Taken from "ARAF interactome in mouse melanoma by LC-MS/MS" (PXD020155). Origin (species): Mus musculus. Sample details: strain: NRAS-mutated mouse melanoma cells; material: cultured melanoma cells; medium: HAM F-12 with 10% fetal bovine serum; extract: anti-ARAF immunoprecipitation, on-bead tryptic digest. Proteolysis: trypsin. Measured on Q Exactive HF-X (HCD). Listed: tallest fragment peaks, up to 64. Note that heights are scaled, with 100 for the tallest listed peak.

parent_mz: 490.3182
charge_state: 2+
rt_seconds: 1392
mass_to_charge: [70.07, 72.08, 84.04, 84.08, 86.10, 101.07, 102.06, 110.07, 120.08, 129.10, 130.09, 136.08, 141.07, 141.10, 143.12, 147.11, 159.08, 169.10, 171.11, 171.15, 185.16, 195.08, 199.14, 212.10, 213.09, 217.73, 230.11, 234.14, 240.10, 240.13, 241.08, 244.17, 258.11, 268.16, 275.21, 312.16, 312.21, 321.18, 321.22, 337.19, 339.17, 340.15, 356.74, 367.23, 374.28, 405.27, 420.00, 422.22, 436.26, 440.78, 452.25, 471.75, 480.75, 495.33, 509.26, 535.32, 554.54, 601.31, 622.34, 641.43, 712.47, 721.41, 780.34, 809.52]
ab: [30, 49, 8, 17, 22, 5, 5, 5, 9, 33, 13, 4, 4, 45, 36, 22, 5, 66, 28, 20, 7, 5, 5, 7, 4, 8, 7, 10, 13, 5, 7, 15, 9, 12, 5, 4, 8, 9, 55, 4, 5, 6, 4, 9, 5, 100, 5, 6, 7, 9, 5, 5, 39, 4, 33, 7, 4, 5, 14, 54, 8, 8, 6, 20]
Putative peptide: VAPAPAVVKK
Conf.: firm, 99%
Close rivals: nothing close
Formula: C46H82N12O11
Calculated mass: 978.6226 Da
Explained intensity: 68%
Cleavages seen: 8 of 9
Protein: Large ribosomal subunit protein eL8 (Rpl7a, P12970)
Protein's organism: Mus musculus
Peak annotations: y1 +K = 147.11, y2 +K = 275.21, y3 +V = 374.28, y6 +PAV = 641.43, y6(2+) = 321.22, y7 +A = 712.47, y7(2+) = 356.74, y8 +P = 809.52, y8(2+) = 405.27, y9(2+) +A = 440.78, b2 +VA = 171.11, b3 +P = 268.16, b5 +AP = 436.26, y1-H2O = 129.10, y1-NH3 = 130.09, a2 = 143.12, int(AP-CO) = 141.10, int(AP) = 169.10, int(VV-CO) = 171.15, int(VV) = 199.14, int(APA) = 240.13, int(APAP) = 337.19, int(PAVV) = 367.23, int(PAVVK) = 495.33, int(PAPAVV) = 535.32, P immonium = 70.07, V immonium = 72.08, K-NH3 immonium = 84.08